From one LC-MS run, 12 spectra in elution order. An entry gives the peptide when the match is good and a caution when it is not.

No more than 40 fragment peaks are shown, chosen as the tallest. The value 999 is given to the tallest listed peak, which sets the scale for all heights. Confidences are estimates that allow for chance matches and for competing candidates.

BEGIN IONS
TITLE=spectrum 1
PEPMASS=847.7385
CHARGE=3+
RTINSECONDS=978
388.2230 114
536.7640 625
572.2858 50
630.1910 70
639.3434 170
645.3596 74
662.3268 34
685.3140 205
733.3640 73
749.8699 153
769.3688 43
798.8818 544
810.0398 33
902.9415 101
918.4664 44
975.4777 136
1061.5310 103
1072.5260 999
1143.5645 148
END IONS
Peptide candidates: {"DKAPVQPQQS[Phospho]PAAAPGGTDEKPSGK": "good"}
Mass error: +1.1 ppm | Intensity explained: 69% | Order taken from the database: D1-Q6, P7-A13, G17-D19, E20-K21, P22-K25
Ions assigned: 388.2230 is y4 | 536.7640 is y11^2+ | 572.2858 is y12^2+ | 639.3434 is b6 | 645.3596 is y6 | 902.9415 is y19-H3PO4^2+ | 918.4664 is y9 | 975.4777 is y10 | 1061.5310 is b10-H3PO4 | 1072.5260 is y11 | 1143.5645 is y12

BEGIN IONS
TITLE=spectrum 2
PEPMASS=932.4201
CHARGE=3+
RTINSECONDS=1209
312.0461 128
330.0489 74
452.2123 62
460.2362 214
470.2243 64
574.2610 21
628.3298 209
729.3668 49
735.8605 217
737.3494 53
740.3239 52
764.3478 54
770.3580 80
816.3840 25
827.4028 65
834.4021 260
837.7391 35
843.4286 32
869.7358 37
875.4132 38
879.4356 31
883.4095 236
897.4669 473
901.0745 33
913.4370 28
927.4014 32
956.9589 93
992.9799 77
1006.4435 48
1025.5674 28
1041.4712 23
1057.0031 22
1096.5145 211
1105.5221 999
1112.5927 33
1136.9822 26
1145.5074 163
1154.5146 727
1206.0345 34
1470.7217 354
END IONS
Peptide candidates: {"TSPTTPEASATNS[Phospho]PC[Carbamidomethyl]TSKPATPAPSEK": "good", "TSPTTPEASAT[Phospho]NSPC[Carbamidomethyl]TSKPATPAPSEK": "speculative"}
The fragments leave the site open.
Mass error: +0.6 ppm | Intensity explained: 70% | Order taken from the database: T1-T5, P6-E7, A8-S13, P14-T16, P19-A20, P22-A23, P24-K27
Ions assigned (top candidate): 460.2362 is y4 | 470.2243 is b5-H2O | 574.2610 is internal-PC[Carbamidomethyl]TSK | 628.3298 is y6 | 729.3668 is y7 | 735.8605 is y14^2+ | 827.4028 is y16-H3PO4^2+ | 897.4669 is y9 | 913.4370 is y18-H3PO4^2+ | 956.9589 is y19-H3PO4^2+ | 1025.5674 is y10 | 1041.4712 is y20^2+ | 1057.0031 is y21-H3PO4^2+ | 1105.5221 is y22-H3PO4^2+ | 1112.5927 is y11 | 1145.5074 is y22-H2O^2+ | 1154.5146 is y22^2+ | 1470.7217 is y14

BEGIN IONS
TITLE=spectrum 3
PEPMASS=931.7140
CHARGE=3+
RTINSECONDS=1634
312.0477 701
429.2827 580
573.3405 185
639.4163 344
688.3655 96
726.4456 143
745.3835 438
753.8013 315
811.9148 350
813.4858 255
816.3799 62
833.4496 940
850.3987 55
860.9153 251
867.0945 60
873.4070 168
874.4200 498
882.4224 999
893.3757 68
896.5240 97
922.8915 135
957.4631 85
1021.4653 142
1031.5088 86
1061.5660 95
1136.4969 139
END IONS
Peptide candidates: {"LDSSEMDHS[Phospho]ENEDYTM[Oxidation]SSPLPGKK": "speculative", "LDSS[Phospho]EMDHSENEDYTM[Oxidation]SSPLPGKK": "speculative", "LDS[Phospho]SEMDHSENEDYTM[Oxidation]SSPLPGKK": "speculative"}
The fragments leave the site open.
Ions assigned (top candidate): 429.2827 is y4 | 639.4163 is y6 | 726.4456 is y7 | 813.4858 is y8 | 896.5240 is y9-CH4SO | 1061.5660 is y10

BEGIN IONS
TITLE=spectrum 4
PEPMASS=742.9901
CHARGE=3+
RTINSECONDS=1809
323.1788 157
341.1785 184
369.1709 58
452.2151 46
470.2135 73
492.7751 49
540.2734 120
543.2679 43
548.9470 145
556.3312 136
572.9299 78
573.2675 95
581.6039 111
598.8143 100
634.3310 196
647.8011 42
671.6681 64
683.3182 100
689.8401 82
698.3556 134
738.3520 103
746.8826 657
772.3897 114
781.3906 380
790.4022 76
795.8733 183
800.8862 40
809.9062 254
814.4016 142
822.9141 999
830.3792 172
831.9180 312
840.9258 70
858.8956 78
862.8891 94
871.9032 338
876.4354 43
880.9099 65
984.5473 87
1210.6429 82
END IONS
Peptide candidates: {"[Gln->pyro-Glu]-QGSITS[Phospho]PQANEQSVT[Phospho]PQRR": "speculative", "[Gln->pyro-Glu]-QGS[Phospho]ITSPQANEQSVT[Phospho]PQRR": "speculative", "[Gln->pyro-Glu]-QGSIT[Phospho]SPQANEQSVT[Phospho]PQRR": "speculative", "[Gln->pyro-Glu]-QGSITS[Phospho]PQANEQS[Phospho]VTPQRR": "speculative"}
The fragments leave the site open.
Ions assigned (top candidate): 452.2151 is b5-H2O | 556.3312 is y4 | 598.8143 is y10-H3PO4^2+ | 634.3310 is y11-H3PO4^2+ | 647.8011 is y10^2+ | 683.3182 is y11^2+ | 698.3556 is y12-H3PO4^2+ | 746.8826 is y13-H3PO4^2+ | 795.8733 is y13^2+ | 830.3792 is y14-H3PO4^2+ | 880.9099 is y15-H3PO4^2+

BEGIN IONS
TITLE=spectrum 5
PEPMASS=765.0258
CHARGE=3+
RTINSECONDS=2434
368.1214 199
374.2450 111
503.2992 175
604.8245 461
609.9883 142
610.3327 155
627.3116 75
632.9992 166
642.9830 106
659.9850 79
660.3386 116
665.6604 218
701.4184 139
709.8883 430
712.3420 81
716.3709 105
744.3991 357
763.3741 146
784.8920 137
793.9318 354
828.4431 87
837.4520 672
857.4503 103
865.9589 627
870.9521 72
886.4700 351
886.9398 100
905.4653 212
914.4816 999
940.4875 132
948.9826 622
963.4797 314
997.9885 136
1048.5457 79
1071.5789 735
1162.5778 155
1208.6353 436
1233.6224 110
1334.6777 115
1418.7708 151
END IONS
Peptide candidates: {"TVS[Phospho]PGSVS[Phospho]PIHGQGQVVENLK": "firm"}
Mass error: +0.1 ppm | Intensity explained: 61% | Order taken from the database: T1-S3, P4-S8, P9-I10, G12-Q15, V16-E18, N19-K21
Ions assigned: 368.1214 is b3 | 374.2450 is y3 | 604.8245 is y11^2+ | 701.4184 is y6 | 709.8883 is y13^2+ | 744.3991 is y14-H3PO4^2+ | 793.9318 is y15-H3PO4^2+ | 837.4520 is y16-H3PO4^2+ | 865.9589 is y17-H3PO4^2+ | 914.4816 is y18-H3PO4^2+ | 963.4797 is y18^2+ | 997.9885 is y19-H3PO4^2+ | 1071.5789 is y10 | 1208.6353 is y11 | 1418.7708 is y13

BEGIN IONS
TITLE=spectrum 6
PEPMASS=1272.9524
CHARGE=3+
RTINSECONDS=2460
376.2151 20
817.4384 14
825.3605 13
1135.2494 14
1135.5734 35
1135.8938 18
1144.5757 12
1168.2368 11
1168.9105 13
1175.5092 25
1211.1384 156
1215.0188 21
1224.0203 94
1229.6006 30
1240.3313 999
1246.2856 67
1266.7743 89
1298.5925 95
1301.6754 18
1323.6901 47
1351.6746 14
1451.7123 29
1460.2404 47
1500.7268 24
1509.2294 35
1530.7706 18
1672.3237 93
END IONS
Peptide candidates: {"SLDGAAAVDSADRS[Phospho]PRPTSAPAITQGQVAEGGVLDASAK": "tentative"}
Ions assigned: 376.2151 is y4 | 817.4384 is y9 | 825.3605 is b16^2+ | 1211.1384 is y25^2+ | 1298.5925 is b14-H3PO4 | 1301.6754 is y14 | 1323.6901 is y27-H3PO4^2+ | 1351.6746 is b28-H3PO4^2+ | 1451.7123 is b30-H3PO4^2+ | 1460.2404 is y30-H3PO4^2+ | 1500.7268 is b30^2+ | 1509.2294 is y30^2+ | 1530.7706 is y16 | 1672.3237 is b35-H3PO4^2+

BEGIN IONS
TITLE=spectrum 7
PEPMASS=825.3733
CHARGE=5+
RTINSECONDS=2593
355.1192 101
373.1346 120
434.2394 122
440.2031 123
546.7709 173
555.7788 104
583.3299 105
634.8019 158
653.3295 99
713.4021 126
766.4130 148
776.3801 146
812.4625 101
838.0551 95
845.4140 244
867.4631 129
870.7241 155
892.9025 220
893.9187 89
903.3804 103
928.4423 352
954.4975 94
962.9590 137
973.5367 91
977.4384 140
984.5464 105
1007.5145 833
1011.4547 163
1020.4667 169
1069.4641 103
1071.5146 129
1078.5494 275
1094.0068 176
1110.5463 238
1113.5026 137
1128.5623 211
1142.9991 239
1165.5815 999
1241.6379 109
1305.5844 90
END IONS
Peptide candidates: {"RPPSQSLTSSSLSSPDIFDS[Phospho]PS[Phospho]PEEDKEEHISLAHR": "good"}
Mass error: +1.1 ppm | Intensity explained: 35% | Order taken from the database: R1-S6, P15-S20, P21-S22, P23-I31, S32-R36
Ions assigned: 434.2394 is b8^2+ | 555.7788 is b11-H2O^2+ | 583.3299 is y5 | 653.3295 is b6 | 766.4130 is b7 | 845.4140 is y14^2+ | 867.4631 is b8 | 903.3804 is y22^3+ | 928.4423 is y16-H3PO4^2+ | 954.4975 is b9 | 977.4384 is y16^2+ | 1069.4641 is y18-H3PO4^2+ | 1110.5463 is b11-H2O | 1128.5623 is b11 | 1142.9991 is y19-H3PO4^2+ | 1241.6379 is b12 | 1305.5844 is y22-H3PO4^2+

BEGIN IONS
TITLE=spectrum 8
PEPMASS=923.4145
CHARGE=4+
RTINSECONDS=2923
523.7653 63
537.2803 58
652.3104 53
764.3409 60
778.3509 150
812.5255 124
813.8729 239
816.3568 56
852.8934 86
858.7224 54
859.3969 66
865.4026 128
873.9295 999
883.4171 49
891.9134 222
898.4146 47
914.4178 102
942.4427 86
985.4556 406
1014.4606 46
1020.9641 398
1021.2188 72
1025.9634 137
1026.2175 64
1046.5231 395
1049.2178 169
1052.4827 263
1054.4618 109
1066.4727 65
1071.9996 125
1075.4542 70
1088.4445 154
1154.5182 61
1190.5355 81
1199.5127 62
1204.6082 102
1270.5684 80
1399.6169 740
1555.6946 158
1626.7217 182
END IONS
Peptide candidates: {"EAGSGPARQS[Phospho]PVAMETASTGVAGVSSAMDHTFSTTSK": "tentative", "EAGS[Phospho]GPARQSPVAMETASTGVAGVSSAMDHTFSTTSK": "speculative"}
The fragments leave the site open.
Ions assigned (top candidate): 778.3509 is y15^2+ | 813.8729 is y16^2+ | 816.3568 is b16-H2O^2+ | 883.4171 is y18-NH3^2+ | 891.9134 is y18^2+ | 942.4427 is y19^2+ | 1071.9996 is y22^2+ | 1154.5182 is y10 | 1199.5127 is b12-H2O | 1270.5684 is b13-H2O | 1399.6169 is y13 | 1555.6946 is y15 | 1626.7217 is y16

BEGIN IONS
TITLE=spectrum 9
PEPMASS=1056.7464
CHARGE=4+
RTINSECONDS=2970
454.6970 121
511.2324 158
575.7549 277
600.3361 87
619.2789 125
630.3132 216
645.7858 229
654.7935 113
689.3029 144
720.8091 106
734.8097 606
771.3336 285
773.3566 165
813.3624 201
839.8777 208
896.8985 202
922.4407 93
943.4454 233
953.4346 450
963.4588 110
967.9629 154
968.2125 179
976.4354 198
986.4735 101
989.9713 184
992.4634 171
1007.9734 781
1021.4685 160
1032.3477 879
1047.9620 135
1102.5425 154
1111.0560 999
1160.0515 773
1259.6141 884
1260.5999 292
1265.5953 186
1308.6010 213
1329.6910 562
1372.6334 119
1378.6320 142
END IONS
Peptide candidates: {"DREGPTDHLESAC[Carbamidomethyl]PLNLPLQNNHTAADMYLSPVRS[Phospho]PK": "tentative", "DREGPTDHLESAC[Carbamidomethyl]PLNLPLQNNHTAADMYLS[Phospho]PVRSPK": "speculative", "DREGPTDHLESAC[Carbamidomethyl]PLNLPLQNNHTAADMY[Phospho]LSPVRSPK": "speculative"}
The fragments leave the site open.
Ions assigned (top candidate): 454.6970 is b8^2+ | 575.7549 is b10^2+ | 619.2789 is b11^2+ | 645.7858 is b12-H2O^2+ | 654.7935 is b12^2+ | 734.8097 is b13^2+ | 771.3336 is b7 | 839.8777 is b15^2+ | 896.8985 is b16^2+ | 953.4346 is b17^2+ | 1021.4685 is b9 | 1111.0560 is y20-H3PO4^2+ | 1160.0515 is y20^2+ | 1329.6910 is y24-H3PO4^2+ | 1372.6334 is y11

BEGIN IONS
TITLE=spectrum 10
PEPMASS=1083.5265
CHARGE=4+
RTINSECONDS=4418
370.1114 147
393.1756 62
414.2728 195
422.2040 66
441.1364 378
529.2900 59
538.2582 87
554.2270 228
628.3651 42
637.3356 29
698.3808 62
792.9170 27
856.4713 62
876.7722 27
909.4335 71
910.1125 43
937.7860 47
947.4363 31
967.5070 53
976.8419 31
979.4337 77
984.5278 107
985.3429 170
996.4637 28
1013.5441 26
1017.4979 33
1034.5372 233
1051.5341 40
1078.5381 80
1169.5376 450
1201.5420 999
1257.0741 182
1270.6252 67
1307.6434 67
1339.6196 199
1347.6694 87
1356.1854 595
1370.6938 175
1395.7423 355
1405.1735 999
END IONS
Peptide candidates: {"S[Phospho]HSVGGPLQNIDFTQRPFHGIS[Phospho]TVSLPNSLQEVVDPLGK": "speculative", "S[Phospho]HS[Phospho]VGGPLQNIDFTQRPFHGISTVSLPNSLQEVVDPLGK": "speculative", "S[Phospho]HSVGGPLQNIDFTQRPFHGISTVS[Phospho]LPNSLQEVVDPLGK": "speculative", "S[Phospho]HSVGGPLQNIDFTQRPFHGIST[Phospho]VSLPNSLQEVVDPLGK": "speculative"}
The fragments leave the site open.
Ions assigned (top candidate): 414.2728 is y4 | 529.2900 is y5 | 628.3651 is y6 | 698.3808 is y13^2+ | 856.4713 is y8 | 909.4335 is b16^2+ | 967.5070 is y9-NH3 | 984.5278 is y9 | 1395.7423 is y13

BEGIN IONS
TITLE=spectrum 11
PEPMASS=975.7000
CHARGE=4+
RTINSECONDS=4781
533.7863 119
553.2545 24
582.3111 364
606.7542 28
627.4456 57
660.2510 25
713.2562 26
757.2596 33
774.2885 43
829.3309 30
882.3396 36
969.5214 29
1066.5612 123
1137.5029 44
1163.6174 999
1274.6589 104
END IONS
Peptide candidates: {"SVNEDDNPPS[Phospho]PIGGDM[Oxidation]MDSLISQLQPPPQQQPFPK": "speculative", "SVNEDDNPPS[Phospho]PIGGDMM[Oxidation]DSLISQLQPPPQQQPFPK": "speculative", "SVNEDDNPPSPIGGDM[Oxidation]MDSLIS[Phospho]QLQPPPQQQPFPK": "speculative", "SVNEDDNPPSPIGGDM[Oxidation]MDS[Phospho]LISQLQPPPQQQPFPK": "speculative"}
The fragments leave the site open.
Ions assigned (top candidate): 533.7863 is y9^2+ | 582.3111 is y10^2+ | 660.2510 is b6 | 757.2596 is b7-NH3 | 774.2885 is b7 | 969.5214 is y8 | 1066.5612 is y9 | 1163.6174 is y10 | 1274.6589 is y11-NH3

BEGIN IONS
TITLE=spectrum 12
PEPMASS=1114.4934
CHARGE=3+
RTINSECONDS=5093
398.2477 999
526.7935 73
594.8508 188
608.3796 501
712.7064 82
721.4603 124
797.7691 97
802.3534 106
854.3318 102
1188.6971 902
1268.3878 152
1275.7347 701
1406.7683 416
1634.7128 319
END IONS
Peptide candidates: {"LDS[Phospho]ETESDHDDAFLS[Phospho]IMSPEIQLPLPPGK": "speculative", "LDSETES[Phospho]DHDDAFLS[Phospho]IMSPEIQLPLPPGK": "speculative", "LDS[Phospho]ETES[Phospho]DHDDAFLSIMSPEIQLPLPPGK": "speculative", "LDSET[Phospho]ESDHDDAFLS[Phospho]IMSPEIQLPLPPGK": "speculative"}
The fragments leave the site open.
Ions assigned (top candidate): 398.2477 is y4 | 594.8508 is y11^2+ | 608.3796 is y6 | 721.4603 is y7 | 1188.6971 is y11 | 1275.7347 is y12 | 1406.7683 is y13

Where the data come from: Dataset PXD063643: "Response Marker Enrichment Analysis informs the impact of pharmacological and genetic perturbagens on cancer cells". The sample material stems from Homo sapiens. This study builds and validates an enrichment method, Response Marker Enrichment Analysis, for inferring the effects of drugs on cancer cells from proteomics data. In this phosphoproteomics set, three acute myeloid leukaemia cell lines (P31/FUJ, MV4-11, HL-60) were treated with cytarabine for 2, 6 or 24 hours or left as controls, in triplicate, to build compound activity marker signatures. Digestion protease: trypsin. Instrument = Q Exactive.